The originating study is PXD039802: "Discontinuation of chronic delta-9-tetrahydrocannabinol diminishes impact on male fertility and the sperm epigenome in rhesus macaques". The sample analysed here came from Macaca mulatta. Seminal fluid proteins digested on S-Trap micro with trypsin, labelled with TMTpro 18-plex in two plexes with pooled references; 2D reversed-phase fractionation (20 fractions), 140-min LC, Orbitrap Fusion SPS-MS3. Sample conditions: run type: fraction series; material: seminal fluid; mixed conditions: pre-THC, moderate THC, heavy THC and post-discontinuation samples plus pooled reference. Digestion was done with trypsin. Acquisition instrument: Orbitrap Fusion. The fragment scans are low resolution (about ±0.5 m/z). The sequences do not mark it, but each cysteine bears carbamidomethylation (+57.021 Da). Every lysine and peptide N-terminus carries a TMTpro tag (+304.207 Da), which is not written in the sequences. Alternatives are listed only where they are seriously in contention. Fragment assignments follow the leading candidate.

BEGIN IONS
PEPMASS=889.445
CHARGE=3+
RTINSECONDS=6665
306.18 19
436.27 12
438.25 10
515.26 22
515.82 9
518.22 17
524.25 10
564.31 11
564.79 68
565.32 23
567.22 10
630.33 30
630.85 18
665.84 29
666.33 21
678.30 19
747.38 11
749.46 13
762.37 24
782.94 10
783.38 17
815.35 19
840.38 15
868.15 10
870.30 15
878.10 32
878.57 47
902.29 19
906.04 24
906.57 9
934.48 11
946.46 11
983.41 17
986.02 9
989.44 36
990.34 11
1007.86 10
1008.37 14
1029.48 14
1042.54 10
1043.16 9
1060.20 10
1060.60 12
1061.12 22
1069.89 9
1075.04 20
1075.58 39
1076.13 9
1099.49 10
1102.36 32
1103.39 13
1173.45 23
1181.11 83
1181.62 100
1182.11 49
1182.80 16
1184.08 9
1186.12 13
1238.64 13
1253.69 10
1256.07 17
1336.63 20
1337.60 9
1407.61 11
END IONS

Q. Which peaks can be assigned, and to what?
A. b(19)++ 1181.11 | y(8) 989.44 | y(9) 1102.36 | b(10)++ 665.84 | b(4) 762.37 | y(10) 1173.45 | y(11) 1336.63 | b(17)++ 1075.04 | y(6) 815.35 | y(2) 306.18 | y(7) 902.29 | y(5) 678.30 | y(4) 518.22 | b(7)-H2O 1029.48 | y(9) 13C 1103.39 | b(6) 946.46 | y(12) 1407.61 | b(11)++ 747.38 | y(8) 13C 990.34 | b(12)++ 782.94 | y(11) 13C 1337.60 | b(16)-H2O++ 986.02

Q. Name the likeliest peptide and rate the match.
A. EEAQLATVLAYALSSHCPDMR
Match probability: 99%
Competing matches: nothing close

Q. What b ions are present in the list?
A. b4, b6, b10, b11, b12, b17 and b19.